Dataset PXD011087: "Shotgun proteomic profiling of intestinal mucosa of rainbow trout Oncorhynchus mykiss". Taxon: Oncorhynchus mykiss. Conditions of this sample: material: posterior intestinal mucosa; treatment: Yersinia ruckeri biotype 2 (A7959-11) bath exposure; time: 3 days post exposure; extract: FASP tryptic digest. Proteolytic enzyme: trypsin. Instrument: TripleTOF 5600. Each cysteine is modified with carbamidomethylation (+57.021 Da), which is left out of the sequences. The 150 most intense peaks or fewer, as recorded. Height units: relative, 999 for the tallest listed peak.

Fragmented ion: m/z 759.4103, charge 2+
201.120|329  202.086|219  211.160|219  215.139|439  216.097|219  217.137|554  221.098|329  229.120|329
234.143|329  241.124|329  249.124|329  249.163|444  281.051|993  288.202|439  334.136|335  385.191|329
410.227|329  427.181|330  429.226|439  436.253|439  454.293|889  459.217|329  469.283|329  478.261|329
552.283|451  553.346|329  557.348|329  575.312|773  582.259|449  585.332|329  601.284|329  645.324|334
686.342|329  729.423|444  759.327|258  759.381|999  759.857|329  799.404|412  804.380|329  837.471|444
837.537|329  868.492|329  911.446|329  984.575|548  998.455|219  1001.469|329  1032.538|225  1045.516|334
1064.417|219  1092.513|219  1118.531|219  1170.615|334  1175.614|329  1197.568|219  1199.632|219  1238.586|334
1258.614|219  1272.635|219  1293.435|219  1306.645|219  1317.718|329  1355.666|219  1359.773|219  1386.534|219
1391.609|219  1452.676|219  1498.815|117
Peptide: VTFGEFANVVHGLK
ID confidence: 0.90
Could also be: none in contention
Modifications: none; Elemental formula: C71H108N18O19; Theoretical neutral mass: 1516.8038 Da; Error: +1.5 ppm; Share of listed intensity explained: 10%; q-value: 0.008; Neutral mass: 1516.806 Da
Fragment annotation:
y9: 984.575
y11: 1170.615
b2: 201.120
y5: 553.346
b13^2: 686.342
y12: 1317.718
b12: 1258.614